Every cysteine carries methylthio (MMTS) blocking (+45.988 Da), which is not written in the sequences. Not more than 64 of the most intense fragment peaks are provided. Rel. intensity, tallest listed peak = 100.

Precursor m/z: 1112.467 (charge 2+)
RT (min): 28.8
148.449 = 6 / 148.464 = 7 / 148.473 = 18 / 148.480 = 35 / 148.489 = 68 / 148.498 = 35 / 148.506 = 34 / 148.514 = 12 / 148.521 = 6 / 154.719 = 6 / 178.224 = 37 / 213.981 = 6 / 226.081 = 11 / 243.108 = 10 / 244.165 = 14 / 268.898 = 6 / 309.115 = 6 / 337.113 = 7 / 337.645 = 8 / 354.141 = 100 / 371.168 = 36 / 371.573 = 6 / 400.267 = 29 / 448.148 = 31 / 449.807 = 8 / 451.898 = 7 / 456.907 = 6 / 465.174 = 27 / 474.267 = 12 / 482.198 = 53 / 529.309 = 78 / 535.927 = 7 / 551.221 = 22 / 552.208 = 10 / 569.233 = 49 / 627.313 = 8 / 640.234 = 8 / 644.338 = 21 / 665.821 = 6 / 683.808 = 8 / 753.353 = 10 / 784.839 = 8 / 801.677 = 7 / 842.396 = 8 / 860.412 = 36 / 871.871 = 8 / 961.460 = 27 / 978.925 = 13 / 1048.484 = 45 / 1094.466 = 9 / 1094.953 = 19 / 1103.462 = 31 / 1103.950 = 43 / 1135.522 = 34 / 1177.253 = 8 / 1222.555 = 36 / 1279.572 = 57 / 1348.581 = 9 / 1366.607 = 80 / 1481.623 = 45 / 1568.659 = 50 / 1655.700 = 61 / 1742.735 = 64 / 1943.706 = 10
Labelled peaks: 244.17: y_2 +PK, 400.27: y_3 +R, 529.31: y_4 +E, 644.34: y_5 +D, 860.41: y_7 +SE, 961.46: y_8 +T, 1048.48: y_9 +S, 1135.52: y_10 +S, 1222.56: y_11 +S, 1279.57: y_12 +G, 1366.61: y_13 +S, 683.81: y_13^2, 1481.62: y_14 +D, 1568.66: y_15 +S, 784.84: y_15^2, 1655.70: y_16 +S, 1742.74: y_17 +S, 871.87: y_17^2, 226.08: b_2 +(pyro)-QN, 354.14: b_3 +Q, 482.20: b_4 +Q, 569.23: b_5 +S, 627.31: y_5-NH3, 842.40: y_7-H2O, 1348.58: y_13-H2O, 337.11: b_3-NH3, 465.17: b_4-NH3, 551.22: b_5-H2O, 552.21: b_5-NH3, 1103.46: prec-H2O^2, 1103.95: prec-NH3^2, 243.11: NQ internal, 371.17: NQQ internal
Proposed sequence: (pyro)-QNQQSSSDSGSSSTSEDERPK (prob. 99%)
PTMs: cyclisation to pyroglutamate on the N-terminus
Elemental formula: C84H134N28O43
Monoisotopic mass: 2222.9160 Da
Matched intensity: 71%
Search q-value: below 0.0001
Residues whose order the peaks leave open: Q1-N2, S15-E16, P20-K21

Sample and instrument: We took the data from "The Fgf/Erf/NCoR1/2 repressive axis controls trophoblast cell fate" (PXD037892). Species of origin: Mus musculus. Anti-FLAG M2 co-immunoprecipitation from nuclear extracts of Tbl1x-3xFlag trophoblast stem cells; on-bead trypsin/LysC digestion; nano RSLC coupled to Orbitrap Fusion Lumos or Q Exactive HF. Sample details: strain: TSGFP trophoblast stem cell line; material: trophoblast stem cells; genotype: Tbl1x-3xFlag overexpression; treatment: PD0325901; dose: 3 µM; extract: anti-FLAG co-immunoprecipitation of nuclear extract, on-bead digest; method: Orbitrap Fusion Lumos. Digestion was done with trypsin. The fragmentation method was HCD.